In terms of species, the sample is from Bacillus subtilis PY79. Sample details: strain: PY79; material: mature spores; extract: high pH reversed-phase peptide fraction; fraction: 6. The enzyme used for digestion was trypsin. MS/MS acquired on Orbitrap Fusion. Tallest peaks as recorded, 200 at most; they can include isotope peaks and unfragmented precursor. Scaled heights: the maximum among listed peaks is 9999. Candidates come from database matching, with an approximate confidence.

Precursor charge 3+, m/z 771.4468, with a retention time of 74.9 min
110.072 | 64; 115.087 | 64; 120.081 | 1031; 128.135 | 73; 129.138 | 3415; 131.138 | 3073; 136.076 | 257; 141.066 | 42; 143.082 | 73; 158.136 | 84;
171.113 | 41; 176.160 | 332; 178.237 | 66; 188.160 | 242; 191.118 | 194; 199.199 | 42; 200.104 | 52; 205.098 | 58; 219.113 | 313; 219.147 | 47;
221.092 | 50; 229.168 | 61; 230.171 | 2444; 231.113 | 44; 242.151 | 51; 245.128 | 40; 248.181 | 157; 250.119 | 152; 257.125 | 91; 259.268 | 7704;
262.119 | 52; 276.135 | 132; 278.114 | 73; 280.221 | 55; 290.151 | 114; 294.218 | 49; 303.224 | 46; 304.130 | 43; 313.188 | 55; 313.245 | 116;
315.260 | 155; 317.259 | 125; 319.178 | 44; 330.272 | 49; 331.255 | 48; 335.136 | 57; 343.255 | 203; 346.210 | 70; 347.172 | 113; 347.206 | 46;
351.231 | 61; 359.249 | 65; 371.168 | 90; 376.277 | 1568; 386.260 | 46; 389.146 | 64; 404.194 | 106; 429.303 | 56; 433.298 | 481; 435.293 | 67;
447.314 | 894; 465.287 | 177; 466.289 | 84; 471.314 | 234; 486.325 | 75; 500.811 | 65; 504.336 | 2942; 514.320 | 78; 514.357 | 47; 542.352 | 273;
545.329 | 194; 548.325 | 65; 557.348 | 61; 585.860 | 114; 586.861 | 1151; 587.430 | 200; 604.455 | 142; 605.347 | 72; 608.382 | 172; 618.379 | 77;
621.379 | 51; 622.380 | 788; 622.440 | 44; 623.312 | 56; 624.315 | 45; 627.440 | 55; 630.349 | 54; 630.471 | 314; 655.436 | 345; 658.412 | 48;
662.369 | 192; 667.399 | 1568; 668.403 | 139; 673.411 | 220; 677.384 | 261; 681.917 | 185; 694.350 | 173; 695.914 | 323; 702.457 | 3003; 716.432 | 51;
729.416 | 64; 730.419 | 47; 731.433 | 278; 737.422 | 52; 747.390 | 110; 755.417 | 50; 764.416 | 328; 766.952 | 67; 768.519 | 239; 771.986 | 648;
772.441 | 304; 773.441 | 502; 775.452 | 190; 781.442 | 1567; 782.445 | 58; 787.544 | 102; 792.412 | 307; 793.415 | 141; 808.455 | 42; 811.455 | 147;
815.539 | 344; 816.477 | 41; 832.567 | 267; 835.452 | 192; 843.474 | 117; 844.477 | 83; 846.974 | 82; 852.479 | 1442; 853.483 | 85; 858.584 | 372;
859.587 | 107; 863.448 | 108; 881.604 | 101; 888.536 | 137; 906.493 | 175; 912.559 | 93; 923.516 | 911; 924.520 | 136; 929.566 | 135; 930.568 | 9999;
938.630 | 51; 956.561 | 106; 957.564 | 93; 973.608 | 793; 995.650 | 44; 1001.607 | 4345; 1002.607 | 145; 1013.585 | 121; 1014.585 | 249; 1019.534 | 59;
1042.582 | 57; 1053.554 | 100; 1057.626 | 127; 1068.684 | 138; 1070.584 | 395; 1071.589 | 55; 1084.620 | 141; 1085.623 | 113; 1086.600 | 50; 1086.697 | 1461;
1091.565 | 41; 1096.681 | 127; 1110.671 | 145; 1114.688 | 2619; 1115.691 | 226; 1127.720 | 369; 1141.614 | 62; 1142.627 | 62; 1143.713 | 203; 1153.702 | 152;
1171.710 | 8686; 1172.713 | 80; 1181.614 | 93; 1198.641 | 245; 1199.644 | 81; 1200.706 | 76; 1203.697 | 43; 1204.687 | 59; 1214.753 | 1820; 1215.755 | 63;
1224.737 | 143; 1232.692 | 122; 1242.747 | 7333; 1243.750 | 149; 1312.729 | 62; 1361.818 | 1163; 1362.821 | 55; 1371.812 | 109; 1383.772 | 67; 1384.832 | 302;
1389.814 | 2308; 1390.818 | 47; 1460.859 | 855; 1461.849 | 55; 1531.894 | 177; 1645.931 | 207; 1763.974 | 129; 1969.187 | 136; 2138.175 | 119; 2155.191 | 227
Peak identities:
376.277 → y1
447.314 → y2
504.336 → y3
667.399 → y4
781.442 → y5
852.479 → y6
923.516 → y7
1070.584 → y8
1141.614 → y9
1198.641 → y10
863.448 → y15^2
587.430 → b1
294.218 → b1^2
702.457 → b2
815.539 → b3
930.568 → b4
1001.607 → b5
1114.688 → b6
1171.710 → b7
1242.747 → b8
1389.814 → b9
1460.859 → b10
1531.894 → b11
1645.931 → b12
359.249 → y1-17
429.303 → y2-18
486.325 → y3-18
764.416 → y5-17
835.452 → y6-17
906.493 → y7-17
1053.554 → y8-17
1181.614 → y10-17
912.559 → b4-18
1096.681 → b6-18
1153.702 → b7-18
1224.737 → b8-18
1371.812 → b9-18
787.544 → a3
973.608 → a5
1086.697 → a6
1143.713 → a7
1214.753 → a8
1361.818 → a9
115.087 → internal AA-28
143.082 → internal AA
171.113 → internal LG
191.118 → internal AF-28
219.113 → internal AF
221.092 → internal YG
242.151 → internal ALG
250.119 → internal NY-28
257.125 → internal AAN
276.135 → internal GAF
278.114 → internal NY
290.151 → internal AFA
313.188 → internal ALGA
335.136 → internal NYG
347.172 → internal GAFA
404.194 → internal FAAN
120.081 → immonium F
136.076 → immonium Y
230.171 → tag ion
128.135 → tag reporter
129.138 → tag reporter
131.138 → tag reporter
668.403 → y4+i
782.445 → y5+i
853.483 → y6+i
924.520 → y7+i
1002.607 → b5+i
1071.589 → y8+i
1115.691 → b6+i
1142.627 → y9+i
1172.713 → b7+i
1199.644 → y10+i
1215.755 → a8+i
1243.750 → b8+i
1362.821 → a9+i
1390.818 → b9+i
Ranking:
#1 [+229.1629]-K[+229.1629]DIDALGAFAANYGAK[+229.1629] (0.99)
PTMs: a TMT 6/10/11-plex tag on the N-terminus, a TMT 6/10/11-plex tag on K1 and a TMT 6/10/11-plex tag on K16; Calculated mass: 2311.3145 Da; Precursor mass error: +1.8 ppm; Share of listed intensity explained: 74%; Bond coverage: 15 of 15; Source protein: Aspartate--tRNA(Asp/Asn) ligase (aspS, O32038); Protein positions: 339-354; Protein's organism: Bacillus subtilis; Order not shown by the fragments: none